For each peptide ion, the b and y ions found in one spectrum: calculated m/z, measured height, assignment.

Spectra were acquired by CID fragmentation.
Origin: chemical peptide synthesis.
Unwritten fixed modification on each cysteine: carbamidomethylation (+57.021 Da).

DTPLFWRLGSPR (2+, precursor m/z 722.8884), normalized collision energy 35
m/z=529.3093 | rel=20 | assignment=y5;
m/z=614.8511 | rel=70 | assignment=y10^2+;
m/z=665.3749 | rel=1000 | assignment=y11^2+;
m/z=1173.6051 | rel=10 | assignment=b10

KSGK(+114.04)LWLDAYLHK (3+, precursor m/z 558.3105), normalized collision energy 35
m/z=199.1315 | rel=20 | assignment=y3^2+;
m/z=216.1343 | rel=30 | assignment=b2;
m/z=258.1505 | rel=10 | assignment=b4^2+;
m/z=273.1557 | rel=20 | assignment=b3;
m/z=280.6632 | rel=10 | assignment=y4^2+;
m/z=284.1717 | rel=90 | assignment=y2;
m/z=314.6925 | rel=30 | assignment=b5^2+;
m/z=316.1818 | rel=100 | assignment=y5^2+;
m/z=373.6952 | rel=100 | assignment=y6^2+;
m/z=397.2558 | rel=100 | assignment=y3;
m/z=407.7321 | rel=220 | assignment=b6^2+;
m/z=430.2372 | rel=250 | assignment=y7^2+;
m/z=464.2742 | rel=420 | assignment=b7^2+;
m/z=515.2936 | rel=190 | assignment=b4;
m/z=521.7877 | rel=220 | assignment=b8^2+;
m/z=523.2769 | rel=190 | assignment=y8^2+;
m/z=579.8190 | rel=30 | assignment=y9^2+;
m/z=628.3777 | rel=340 | assignment=b5;
m/z=631.3562 | rel=350 | assignment=y5;
m/z=638.8379 | rel=60 | assignment=b10^2+;
m/z=695.3799 | rel=90 | assignment=b11^2+;
m/z=700.8879 | rel=60 | assignment=y10^2+;
m/z=729.3986 | rel=150 | assignment=y11^2+;
m/z=746.3832 | rel=1000 | assignment=y6;
m/z=763.9094 | rel=230 | assignment=b12^2+;
m/z=772.9146 | rel=410 | assignment=y12^2+;
m/z=814.4570 | rel=240 | assignment=b6;
m/z=859.4672 | rel=390 | assignment=y7;
m/z=927.5411 | rel=60 | assignment=b7;
m/z=1042.5680 | rel=30 | assignment=b8;
m/z=1045.5465 | rel=60 | assignment=y8;
m/z=1158.6306 | rel=10 | assignment=y9;
m/z=1389.7526 | rel=10 | assignment=b11

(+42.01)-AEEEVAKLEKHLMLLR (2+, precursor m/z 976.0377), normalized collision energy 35
m/z=288.2030 | rel=30 | assignment=y2;
m/z=372.1401 | rel=220 | assignment=b3;
m/z=401.2871 | rel=110 | assignment=y3;
m/z=456.7373 | rel=30 | assignment=b8^2+;
m/z=501.1827 | rel=480 | assignment=b4;
m/z=520.3077 | rel=20 | assignment=y8^2+;
m/z=532.3276 | rel=140 | assignment=y4;
m/z=576.8497 | rel=20 | assignment=y9^2+;
m/z=585.3061 | rel=10 | assignment=b10^2+;
m/z=600.2512 | rel=330 | assignment=b5;
m/z=640.8972 | rel=190 | assignment=y10^2+;
m/z=645.4116 | rel=250 | assignment=y5;
m/z=653.8355 | rel=60 | assignment=b11^2+;
m/z=671.2883 | rel=80 | assignment=b6;
m/z=676.4158 | rel=160 | assignment=y11^2+;
m/z=710.3776 | rel=40 | assignment=b12^2+;
m/z=725.9500 | rel=330 | assignment=y12^2+;
m/z=775.8978 | rel=10 | assignment=b13^2+;
m/z=782.4705 | rel=800 | assignment=y6;
m/z=790.4713 | rel=270 | assignment=y13^2+;
m/z=799.3832 | rel=40 | assignment=b7;
m/z=832.4398 | rel=110 | assignment=b14^2+;
m/z=854.9926 | rel=260 | assignment=y14^2+;
m/z=888.9819 | rel=50 | assignment=b15^2+;
m/z=910.5655 | rel=600 | assignment=y7;
m/z=912.4673 | rel=410 | assignment=b8;
m/z=919.5139 | rel=130 | assignment=y15^2+;
m/z=1039.6082 | rel=790 | assignment=y8;
m/z=1041.5099 | rel=240 | assignment=b9;
m/z=1152.6921 | rel=1000 | assignment=y9;
m/z=1169.6049 | rel=190 | assignment=b10;
m/z=1280.7871 | rel=500 | assignment=y10;
m/z=1306.6637 | rel=50 | assignment=b11;
m/z=1351.8242 | rel=460 | assignment=y11;
m/z=1419.7478 | rel=100 | assignment=b12;
m/z=1450.8927 | rel=100 | assignment=y12;
m/z=1550.7883 | rel=140 | assignment=b13;
m/z=1579.9353 | rel=20 | assignment=y13;
m/z=1663.8723 | rel=40 | assignment=b14;
m/z=1776.9564 | rel=130 | assignment=b15

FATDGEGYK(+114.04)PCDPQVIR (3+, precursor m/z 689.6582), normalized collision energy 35
m/z=219.1128 | rel=50 | assignment=b2;
m/z=258.1686 | rel=20 | assignment=y4^2+;
m/z=288.2030 | rel=30 | assignment=y2;
m/z=306.6950 | rel=80 | assignment=y5^2+;
m/z=320.1605 | rel=30 | assignment=b3;
m/z=364.2085 | rel=10 | assignment=y6^2+;
m/z=387.2714 | rel=40 | assignment=y3;
m/z=435.1874 | rel=50 | assignment=b4;
m/z=444.2238 | rel=10 | assignment=y7^2+;
m/z=492.2089 | rel=10 | assignment=b5;
m/z=492.7502 | rel=1000 | assignment=y8^2+;
m/z=515.3300 | rel=30 | assignment=y4;
m/z=542.2407 | rel=70 | assignment=b9^2+;
m/z=590.7671 | rel=40 | assignment=b10^2+;
m/z=612.3828 | rel=360 | assignment=y5;
m/z=613.8192 | rel=330 | assignment=y9^2+;
m/z=621.2515 | rel=60 | assignment=b6;
m/z=670.7824 | rel=430 | assignment=b11^2+;
m/z=678.2729 | rel=80 | assignment=b7;
m/z=695.3508 | rel=10 | assignment=y10^2+;
m/z=723.8616 | rel=270 | assignment=y11^2+;
m/z=727.4097 | rel=100 | assignment=y6;
m/z=728.2959 | rel=120 | assignment=b12^2+;
m/z=788.3828 | rel=60 | assignment=y12^2+;
m/z=816.8936 | rel=310 | assignment=y13^2+;
m/z=841.3363 | rel=110 | assignment=b8;
m/z=874.4070 | rel=160 | assignment=y14^2+;
m/z=887.4404 | rel=50 | assignment=y7;
m/z=890.3858 | rel=30 | assignment=b15^2+;
m/z=924.9309 | rel=940 | assignment=y15^2+;
m/z=946.9278 | rel=30 | assignment=b16^2+;
m/z=960.4495 | rel=110 | assignment=y16^2+;
m/z=984.4931 | rel=520 | assignment=y8;
m/z=1083.4741 | rel=210 | assignment=b9

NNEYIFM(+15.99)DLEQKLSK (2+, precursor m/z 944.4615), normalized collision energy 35
m/z=347.2289 | rel=130 | assignment=y3;
m/z=358.1357 | rel=348 | assignment=b3;
m/z=475.3239 | rel=130 | assignment=y4;
m/z=521.1990 | rel=391 | assignment=b4;
m/z=554.2894 | rel=43 | assignment=y9^2+;
m/z=603.3824 | rel=217 | assignment=y5;
m/z=627.8235 | rel=130 | assignment=y10^2+;
m/z=634.2831 | rel=304 | assignment=b5;
m/z=684.3656 | rel=217 | assignment=y11^2+;
m/z=732.4250 | rel=217 | assignment=y6;
m/z=765.8973 | rel=217 | assignment=y12^2+;
m/z=771.3506 | rel=87 | assignment=b12^2+;
m/z=781.3515 | rel=304 | assignment=b6;
m/z=827.8927 | rel=87 | assignment=b13^2+;
m/z=845.5091 | rel=565 | assignment=y7;
m/z=871.4087 | rel=174 | assignment=b14^2+;
m/z=887.4400 | rel=174 | assignment=y14^2+;
m/z=928.3869 | rel=348 | assignment=b7;
m/z=960.5360 | rel=261 | assignment=y8;
m/z=1043.4138 | rel=304 | assignment=b8;
m/z=1107.5714 | rel=478 | assignment=y9;
m/z=1254.6399 | rel=1000 | assignment=y10;
m/z=1285.5405 | rel=174 | assignment=b10;
m/z=1367.7239 | rel=304 | assignment=y11;
m/z=1413.5991 | rel=87 | assignment=b11;
m/z=1530.7872 | rel=174 | assignment=y12;
m/z=1541.6941 | rel=87 | assignment=b12;
m/z=1654.7781 | rel=130 | assignment=b13